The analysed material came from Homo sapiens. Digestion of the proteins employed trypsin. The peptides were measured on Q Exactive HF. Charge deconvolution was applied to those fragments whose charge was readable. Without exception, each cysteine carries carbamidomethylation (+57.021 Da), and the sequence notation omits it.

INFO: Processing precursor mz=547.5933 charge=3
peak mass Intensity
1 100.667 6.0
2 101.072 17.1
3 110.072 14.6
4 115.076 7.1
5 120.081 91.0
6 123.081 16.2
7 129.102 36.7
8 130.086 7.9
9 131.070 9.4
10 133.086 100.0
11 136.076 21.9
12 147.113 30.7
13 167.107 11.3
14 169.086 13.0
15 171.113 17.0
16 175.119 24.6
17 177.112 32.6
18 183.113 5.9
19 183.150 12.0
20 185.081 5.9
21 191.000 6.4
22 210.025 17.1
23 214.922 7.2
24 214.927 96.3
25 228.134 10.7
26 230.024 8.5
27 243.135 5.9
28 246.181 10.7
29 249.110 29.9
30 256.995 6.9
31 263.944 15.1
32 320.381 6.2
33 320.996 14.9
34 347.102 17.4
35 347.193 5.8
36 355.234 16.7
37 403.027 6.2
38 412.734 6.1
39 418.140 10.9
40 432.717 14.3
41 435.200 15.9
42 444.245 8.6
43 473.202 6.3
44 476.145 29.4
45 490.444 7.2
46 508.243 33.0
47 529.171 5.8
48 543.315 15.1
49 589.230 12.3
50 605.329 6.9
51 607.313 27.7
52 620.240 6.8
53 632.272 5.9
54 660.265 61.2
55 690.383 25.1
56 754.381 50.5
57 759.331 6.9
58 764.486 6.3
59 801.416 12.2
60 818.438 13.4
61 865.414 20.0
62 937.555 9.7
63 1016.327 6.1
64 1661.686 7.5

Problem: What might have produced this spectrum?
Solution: {"CGEEIAVQFVDM[Oxidation]VK": 0.99}

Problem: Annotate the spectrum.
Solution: 101.072 imm Q; 120.081 imm F; 129.102 y(1)-18; 130.086 y(1)-17; 147.113 y(1); 246.181 y(2); 347.102 b(3); 432.717 y(7)-18^2; 444.245 y(4)-64; 476.145 b(4); 508.243 y(4); 543.315 y(5)-64; 589.230 b(5); 607.313 y(5); 632.272 a(6); 660.265 b(6); 690.383 y(6)-64; 754.381 y(6); 759.331 b(7); 818.438 y(7)-64; 865.414 y(7)-17